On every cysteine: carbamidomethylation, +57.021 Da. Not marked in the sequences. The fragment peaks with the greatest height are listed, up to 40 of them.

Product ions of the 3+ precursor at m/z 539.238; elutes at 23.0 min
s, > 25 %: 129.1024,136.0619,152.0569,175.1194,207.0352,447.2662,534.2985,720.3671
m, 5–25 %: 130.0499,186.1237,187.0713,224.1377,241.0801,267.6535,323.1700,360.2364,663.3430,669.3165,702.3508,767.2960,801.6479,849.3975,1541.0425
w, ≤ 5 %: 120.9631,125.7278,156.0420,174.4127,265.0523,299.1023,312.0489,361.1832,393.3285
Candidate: KLNS[+79.9663]DEEGESSGKR, firm, 99%
Modifications: phosphorylation on S4; Molecular formula: C60H103N20O30P; Backbone bonds with an ion: 7 of 13; Precursor neutral mass: 1614.692 Da; Stretches of unproven order: K1-E6, G12-K13
Ion assignments:
y1 175.1194
y3 360.2364
y4 447.2662
y4 2+ 224.1377
y5 534.2985
y5 2+ 267.6535
y6 663.3430
y7 720.3671
y8 849.3975
b6 767.2960
y6-H2O 2+ 323.1700
y7-H2O 702.3508
b6-H3PO4 669.3165
int GK 186.1237
int EG 187.0713

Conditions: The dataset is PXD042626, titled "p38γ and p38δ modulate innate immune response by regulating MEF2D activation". In terms of species, the sample is from Mus musculus. Proteolysis was carried out with trypsin. Acquisition instrument: Q Exactive HF.